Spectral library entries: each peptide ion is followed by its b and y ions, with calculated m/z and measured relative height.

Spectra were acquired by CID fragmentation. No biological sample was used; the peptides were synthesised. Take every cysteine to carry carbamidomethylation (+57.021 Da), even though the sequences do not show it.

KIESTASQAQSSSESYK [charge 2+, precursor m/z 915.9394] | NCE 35
1) m=1201.533 h=100 y11
2) m=986.443 h=82 y9
3) m=787.347 h=71 y7
4) m=1272.570 h=51 y12
5) m=1460.650 h=45 y14
6) m=1589.693 h=36 y15
7) m=1044.532 h=35 b10
8) m=845.436 h=31 b8
9) m=1114.501 h=31 y10
10) m=700.315 h=30 y6
11) m=1373.618 h=26 y13
12) m=630.346 h=23 b6
13) m=613.283 h=22 y5
14) m=1434.671 h=22 b14
15) m=397.208 h=21 y3
16) m=717.378 h=15 b7
17) m=851.892 h=13 y16++
18) m=1131.564 h=12 b11
19) m=1702.777 h=12 y16
20) m=371.229 h=11 b3
21) m=1521.703 h=11 b15
22) m=1218.596 h=10 b12
23) m=1684.766 h=10 b16
24) m=526.251 h=8 y4
25) m=559.309 h=8 b5
26) m=842.887 h=7 b16++
27) m=310.176 h=6 y2
28) m=458.261 h=6 b4
29) m=1305.628 h=6 b13
30) m=795.350 h=4 y15++
31) m=423.222 h=2 b8++
32) m=458.740 h=2 b9++
33) m=730.829 h=2 y14++
34) m=761.355 h=2 b15++
35) m=493.725 h=1 y9++
36) m=566.286 h=1 b11++
37) m=653.318 h=1 b13++

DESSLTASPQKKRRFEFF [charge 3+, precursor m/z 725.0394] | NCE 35
1) m=821.447 h=100 y13++
2) m=921.505 h=79 y15++
3) m=965.021 h=68 y16++
4) m=735.404 h=35 y11++
5) m=770.923 h=35 y12++
6) m=877.989 h=35 y14++
7) m=245.077 h=10 b2
8) m=691.888 h=7 y10++
9) m=332.109 h=4 b3
10) m=579.333 h=4 y8++
11) m=633.273 h=3 b6
12) m=313.155 h=1 y2
13) m=515.285 h=1 y7++
14) m=532.225 h=1 b5
15) m=930.982 h=1 b16++

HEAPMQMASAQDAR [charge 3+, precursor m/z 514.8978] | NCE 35
1) m=448.691 h=100 b8++
2) m=647.311 h=67 y6
3) m=413.173 h=57 b7++
4) m=694.298 h=39 b6
5) m=492.207 h=38 b9++
6) m=489.242 h=37 y4
7) m=347.652 h=27 b6++
8) m=560.279 h=25 y5
9) m=718.348 h=20 y7
10) m=246.156 h=15 y2
11) m=566.239 h=14 b5
12) m=649.269 h=14 b12++
13) m=361.183 h=12 y3
14) m=425.198 h=11 y8++
15) m=825.338 h=11 b7
16) m=849.388 h=11 y8
17) m=591.755 h=10 b11++
18) m=359.678 h=9 y7++
19) m=684.787 h=8 b13++
20) m=324.159 h=6 y6++
21) m=435.199 h=6 b4
22) m=527.726 h=5 b10++
23) m=283.623 h=4 b5++
24) m=896.375 h=4 b8
25) m=338.146 h=3 b3
26) m=175.119 h=2 y1
27) m=280.643 h=2 y5++
28) m=218.103 h=1 b4++
29) m=245.124 h=1 y4++

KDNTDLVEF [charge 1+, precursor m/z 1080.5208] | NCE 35
1) m=786.399 h=100 b7
2) m=915.442 h=77 b8
3) m=574.247 h=35 b5
4) m=687.331 h=30 b6
5) m=459.220 h=4 b4
6) m=723.356 h=3 y6
7) m=837.399 h=3 y7
8) m=358.172 h=2 b3
9) m=622.308 h=2 y5

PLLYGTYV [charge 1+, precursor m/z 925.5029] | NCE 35
1) m=808.424 h=100 b7
2) m=645.361 h=52 b6
3) m=602.282 h=44 y5
4) m=487.292 h=38 b4
5) m=715.366 h=28 y6
6) m=544.313 h=20 b5
7) m=324.228 h=14 b3
8) m=439.219 h=10 y4
9) m=281.150 h=2 y2

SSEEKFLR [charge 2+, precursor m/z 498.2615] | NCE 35
1) m=435.271 h=100 y3
2) m=692.409 h=79 y5
3) m=563.366 h=75 y4
4) m=454.745 h=71 y7++
5) m=821.452 h=45 y6
6) m=175.119 h=27 y1
7) m=288.203 h=25 y2
8) m=411.206 h=21 b7++
9) m=433.157 h=13 b4
10) m=346.708 h=9 y5++
11) m=708.320 h=8 b6
12) m=304.114 h=7 b3
13) m=282.187 h=4 y4++
14) m=561.251 h=3 b5
15) m=908.484 h=1 y7

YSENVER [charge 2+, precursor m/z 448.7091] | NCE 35
1) m=646.315 h=100 y5
2) m=251.103 h=44 b2
3) m=733.348 h=41 y6
4) m=517.273 h=36 y4
5) m=304.162 h=31 y2
6) m=403.230 h=27 y3
7) m=175.119 h=11 y1
8) m=494.188 h=7 b4
9) m=593.257 h=7 b5
10) m=367.177 h=5 y6++
11) m=380.145 h=4 b3
12) m=722.299 h=3 b6
13) m=323.661 h=1 y5++